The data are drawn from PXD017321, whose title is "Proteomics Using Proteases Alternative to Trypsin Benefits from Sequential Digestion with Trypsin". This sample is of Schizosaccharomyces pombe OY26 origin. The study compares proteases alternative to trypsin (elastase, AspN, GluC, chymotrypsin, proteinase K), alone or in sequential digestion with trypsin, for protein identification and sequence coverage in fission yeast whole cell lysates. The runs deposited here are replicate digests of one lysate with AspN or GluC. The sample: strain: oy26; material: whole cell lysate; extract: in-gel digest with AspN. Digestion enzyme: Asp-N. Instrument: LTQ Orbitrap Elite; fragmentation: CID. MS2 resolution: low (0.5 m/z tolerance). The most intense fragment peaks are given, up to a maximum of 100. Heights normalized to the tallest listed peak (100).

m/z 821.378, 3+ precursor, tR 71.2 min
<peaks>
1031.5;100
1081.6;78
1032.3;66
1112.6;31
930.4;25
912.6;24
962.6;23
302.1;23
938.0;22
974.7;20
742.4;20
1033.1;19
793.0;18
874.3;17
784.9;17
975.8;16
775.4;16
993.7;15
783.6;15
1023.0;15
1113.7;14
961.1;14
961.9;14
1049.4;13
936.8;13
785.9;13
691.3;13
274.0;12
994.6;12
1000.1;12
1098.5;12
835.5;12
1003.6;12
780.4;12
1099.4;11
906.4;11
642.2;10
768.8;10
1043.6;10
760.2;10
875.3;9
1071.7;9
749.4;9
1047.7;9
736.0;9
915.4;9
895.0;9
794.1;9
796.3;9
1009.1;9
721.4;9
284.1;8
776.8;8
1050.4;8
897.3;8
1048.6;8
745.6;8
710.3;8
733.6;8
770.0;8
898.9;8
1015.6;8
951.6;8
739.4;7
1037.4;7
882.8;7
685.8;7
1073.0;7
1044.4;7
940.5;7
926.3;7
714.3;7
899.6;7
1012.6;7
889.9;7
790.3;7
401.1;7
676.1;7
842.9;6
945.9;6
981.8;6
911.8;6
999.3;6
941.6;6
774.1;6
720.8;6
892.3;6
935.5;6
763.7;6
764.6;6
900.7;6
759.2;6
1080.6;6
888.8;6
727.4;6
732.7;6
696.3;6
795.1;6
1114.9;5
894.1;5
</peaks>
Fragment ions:
284.1  b2-H2O
302.1  b2
401.1  b3
714.3  b13(2+)
874.3  y16(2+)
1031.5  y19(2+)
1037.4  b10
1112.6  b20(2+)
Interpretation: DWVGEQGAGHYVKM(ox)VHNGIEYG [very strong]
Modified residues: oxidation on M14
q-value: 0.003
Taxon: Schizosaccharomyces pombe
Neutral mass: 2461.112 Da